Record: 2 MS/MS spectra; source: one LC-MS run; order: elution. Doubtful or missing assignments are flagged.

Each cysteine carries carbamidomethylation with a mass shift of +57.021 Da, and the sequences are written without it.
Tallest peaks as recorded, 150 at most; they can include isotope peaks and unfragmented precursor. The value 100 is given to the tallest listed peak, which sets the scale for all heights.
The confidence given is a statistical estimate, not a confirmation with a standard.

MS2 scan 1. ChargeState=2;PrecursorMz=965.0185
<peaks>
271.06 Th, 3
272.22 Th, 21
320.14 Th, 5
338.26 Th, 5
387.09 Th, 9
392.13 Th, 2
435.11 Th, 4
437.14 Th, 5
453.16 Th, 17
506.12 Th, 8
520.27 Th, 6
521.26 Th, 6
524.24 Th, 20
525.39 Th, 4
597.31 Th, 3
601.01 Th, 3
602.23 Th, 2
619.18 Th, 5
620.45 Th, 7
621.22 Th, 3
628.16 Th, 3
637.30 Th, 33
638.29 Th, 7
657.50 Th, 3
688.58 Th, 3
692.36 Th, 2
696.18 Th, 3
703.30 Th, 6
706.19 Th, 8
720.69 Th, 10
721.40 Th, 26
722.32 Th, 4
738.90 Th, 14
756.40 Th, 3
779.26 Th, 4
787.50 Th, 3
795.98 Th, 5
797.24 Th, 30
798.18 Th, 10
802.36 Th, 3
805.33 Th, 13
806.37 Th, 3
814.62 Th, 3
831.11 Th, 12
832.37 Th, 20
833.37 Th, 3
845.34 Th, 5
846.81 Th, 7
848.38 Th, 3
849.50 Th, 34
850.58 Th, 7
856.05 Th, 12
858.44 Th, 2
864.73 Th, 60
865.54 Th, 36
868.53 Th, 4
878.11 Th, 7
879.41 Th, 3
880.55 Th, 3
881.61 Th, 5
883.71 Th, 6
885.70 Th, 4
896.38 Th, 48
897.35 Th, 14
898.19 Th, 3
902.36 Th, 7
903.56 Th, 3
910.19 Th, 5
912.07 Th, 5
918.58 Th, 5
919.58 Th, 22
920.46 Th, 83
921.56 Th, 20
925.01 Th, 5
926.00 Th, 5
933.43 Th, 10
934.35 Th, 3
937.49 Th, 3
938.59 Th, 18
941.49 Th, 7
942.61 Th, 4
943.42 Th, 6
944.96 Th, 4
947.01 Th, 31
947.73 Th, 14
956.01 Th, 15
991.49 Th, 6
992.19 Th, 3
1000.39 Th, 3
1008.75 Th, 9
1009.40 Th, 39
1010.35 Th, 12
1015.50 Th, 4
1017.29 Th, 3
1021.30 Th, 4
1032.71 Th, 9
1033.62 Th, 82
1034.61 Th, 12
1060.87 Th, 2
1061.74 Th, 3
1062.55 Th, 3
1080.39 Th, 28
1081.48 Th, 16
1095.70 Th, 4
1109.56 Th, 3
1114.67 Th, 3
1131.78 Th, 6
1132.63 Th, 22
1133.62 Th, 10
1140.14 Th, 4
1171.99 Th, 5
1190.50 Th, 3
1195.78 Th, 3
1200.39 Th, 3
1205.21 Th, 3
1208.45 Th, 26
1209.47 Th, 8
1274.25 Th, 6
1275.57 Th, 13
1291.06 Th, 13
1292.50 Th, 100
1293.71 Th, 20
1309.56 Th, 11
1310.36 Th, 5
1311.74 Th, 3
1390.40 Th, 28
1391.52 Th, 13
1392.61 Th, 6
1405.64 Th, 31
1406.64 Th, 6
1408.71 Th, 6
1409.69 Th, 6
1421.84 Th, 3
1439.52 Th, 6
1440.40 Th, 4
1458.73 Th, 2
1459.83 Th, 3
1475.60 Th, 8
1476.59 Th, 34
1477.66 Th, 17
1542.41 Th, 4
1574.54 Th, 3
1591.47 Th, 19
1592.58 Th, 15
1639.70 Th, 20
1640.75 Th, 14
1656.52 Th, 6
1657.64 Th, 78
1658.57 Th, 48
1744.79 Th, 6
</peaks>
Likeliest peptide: none found

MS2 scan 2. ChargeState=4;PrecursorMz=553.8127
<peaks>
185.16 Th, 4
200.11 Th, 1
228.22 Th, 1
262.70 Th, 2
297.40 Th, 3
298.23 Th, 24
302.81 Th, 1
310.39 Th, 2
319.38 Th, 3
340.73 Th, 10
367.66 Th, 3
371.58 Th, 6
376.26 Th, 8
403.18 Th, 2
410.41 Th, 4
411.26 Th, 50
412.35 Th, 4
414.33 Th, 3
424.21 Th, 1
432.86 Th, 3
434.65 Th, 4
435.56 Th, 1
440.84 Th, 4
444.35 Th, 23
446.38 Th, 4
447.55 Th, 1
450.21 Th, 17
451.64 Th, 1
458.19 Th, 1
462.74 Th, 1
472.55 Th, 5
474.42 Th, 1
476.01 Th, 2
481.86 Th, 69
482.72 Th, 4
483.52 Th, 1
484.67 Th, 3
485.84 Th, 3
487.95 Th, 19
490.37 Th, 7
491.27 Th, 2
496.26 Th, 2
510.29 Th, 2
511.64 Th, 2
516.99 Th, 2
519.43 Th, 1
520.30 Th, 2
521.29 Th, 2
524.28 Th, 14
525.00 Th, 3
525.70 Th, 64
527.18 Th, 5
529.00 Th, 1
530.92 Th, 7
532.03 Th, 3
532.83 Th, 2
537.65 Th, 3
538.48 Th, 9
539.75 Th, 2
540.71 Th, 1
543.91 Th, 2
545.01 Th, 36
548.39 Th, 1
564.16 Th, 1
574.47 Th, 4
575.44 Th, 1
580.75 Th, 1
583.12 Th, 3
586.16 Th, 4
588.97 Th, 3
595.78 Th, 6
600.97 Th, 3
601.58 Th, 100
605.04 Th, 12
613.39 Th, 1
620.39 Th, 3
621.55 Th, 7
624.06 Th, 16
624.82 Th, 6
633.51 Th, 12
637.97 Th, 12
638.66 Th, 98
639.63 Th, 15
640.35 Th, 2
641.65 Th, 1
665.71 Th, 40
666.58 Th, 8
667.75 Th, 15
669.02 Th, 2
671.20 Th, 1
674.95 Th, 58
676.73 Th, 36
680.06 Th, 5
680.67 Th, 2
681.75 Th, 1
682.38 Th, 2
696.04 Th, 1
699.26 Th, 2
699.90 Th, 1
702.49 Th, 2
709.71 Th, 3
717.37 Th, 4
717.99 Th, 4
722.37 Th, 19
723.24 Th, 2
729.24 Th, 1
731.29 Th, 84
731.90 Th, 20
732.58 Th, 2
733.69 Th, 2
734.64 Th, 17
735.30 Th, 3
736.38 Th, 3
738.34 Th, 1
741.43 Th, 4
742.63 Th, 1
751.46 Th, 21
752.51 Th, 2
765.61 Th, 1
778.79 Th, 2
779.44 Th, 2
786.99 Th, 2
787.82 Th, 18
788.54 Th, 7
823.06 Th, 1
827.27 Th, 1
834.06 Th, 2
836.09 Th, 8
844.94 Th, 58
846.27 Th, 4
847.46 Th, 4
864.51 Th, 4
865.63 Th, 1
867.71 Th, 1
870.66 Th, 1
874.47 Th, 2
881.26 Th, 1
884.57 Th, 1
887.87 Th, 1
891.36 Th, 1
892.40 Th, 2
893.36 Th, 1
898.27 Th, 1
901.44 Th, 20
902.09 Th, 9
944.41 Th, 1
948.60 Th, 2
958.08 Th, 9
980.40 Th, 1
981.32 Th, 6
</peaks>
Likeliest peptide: no reliable match

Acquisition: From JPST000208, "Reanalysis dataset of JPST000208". Species: Homo sapiens. Proteins were cut into peptides with trypsin. The mass spectrometer used for acquisition was LTQ Orbitrap Velos. Expect fragment mass errors of up to 0.5 m/z.